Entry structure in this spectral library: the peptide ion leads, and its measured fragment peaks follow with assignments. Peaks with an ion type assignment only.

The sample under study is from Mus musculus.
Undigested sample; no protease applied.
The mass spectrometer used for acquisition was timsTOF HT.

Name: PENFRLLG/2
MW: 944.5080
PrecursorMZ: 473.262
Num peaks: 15
227.104 5 b2
322.664 7 b5++
435.745 19 b7++
458.311 5 y4
464.262 4 parent-H2O++
605.382 15 y5
627.279 4 b5-NH3
644.319 12 b5
702.396 4 y6-NH3
719.420 91 y6
729.407 5 a6
740.372 2 b6-NH3
757.396 4 b6
831.436 6 y7-NH3
848.464 100 y7
Confidence in the match: near certain, 99%